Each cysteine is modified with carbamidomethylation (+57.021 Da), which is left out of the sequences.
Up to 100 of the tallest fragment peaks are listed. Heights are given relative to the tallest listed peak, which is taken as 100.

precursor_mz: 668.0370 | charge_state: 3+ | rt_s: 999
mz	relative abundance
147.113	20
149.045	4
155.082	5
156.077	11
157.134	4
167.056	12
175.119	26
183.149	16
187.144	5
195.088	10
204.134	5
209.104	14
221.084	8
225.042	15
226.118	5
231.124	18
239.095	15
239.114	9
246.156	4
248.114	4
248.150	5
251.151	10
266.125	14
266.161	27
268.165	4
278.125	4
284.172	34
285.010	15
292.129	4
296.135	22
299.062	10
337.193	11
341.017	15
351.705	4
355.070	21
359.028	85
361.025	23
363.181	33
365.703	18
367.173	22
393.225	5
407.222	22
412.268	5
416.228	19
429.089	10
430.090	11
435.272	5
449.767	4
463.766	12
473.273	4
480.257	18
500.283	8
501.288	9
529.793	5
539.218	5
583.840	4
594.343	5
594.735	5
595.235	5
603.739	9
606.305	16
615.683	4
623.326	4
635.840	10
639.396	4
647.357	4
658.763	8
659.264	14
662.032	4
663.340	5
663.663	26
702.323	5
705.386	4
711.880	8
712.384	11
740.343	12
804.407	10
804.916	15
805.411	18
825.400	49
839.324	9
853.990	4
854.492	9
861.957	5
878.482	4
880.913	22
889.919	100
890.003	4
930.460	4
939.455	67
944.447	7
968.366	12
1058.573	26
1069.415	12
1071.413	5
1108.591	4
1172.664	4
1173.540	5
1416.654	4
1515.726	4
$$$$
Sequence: TGHALLHTLYQQNIKHK
ID confidence: high, 99%
Formula: C90H144N28O24
Explained intensity: 22%
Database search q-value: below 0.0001
Protein match: Succinate dehydrogenase flavoprotein subunit (sdhA, B6EHV2)
Location: 142-158
Taxon: Aliivibrio salmonicida
Order taken from the database: T1-H3, Y10-Q12, N13-I14
Annotated peaks: y1 = 147.11; y2 = 284.17; y3 = 412.27; y5 = 639.40; y8 = 1058.57; y8++ = 529.79; y11++ = 705.39; y14++ = 853.99; b3 = 296.14; b4 = 367.17; b5 = 480.26; b7++ = 365.70; b8++ = 416.23; y2-H2O = 266.16; y7-NH3 = 878.48; b3-H2O = 278.13; b7-H2O = 712.38; b8-H2O++ = 407.22; b9-H2O++ = 463.77; precursor-H2O+++ = 662.03

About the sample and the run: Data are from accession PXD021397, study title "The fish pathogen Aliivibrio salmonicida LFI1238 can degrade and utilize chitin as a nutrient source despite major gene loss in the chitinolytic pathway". Material from Aliivibrio salmonicida LFI1238 was analysed. Conditions of this sample: strain: LFI1238; medium: minimal medium with 1% beta-chitin as sole carbon source; time: mid-exponential phase. Peptides were produced with trypsin as the protease. The instrument was Q Exactive, and the fragmentation method was HCD.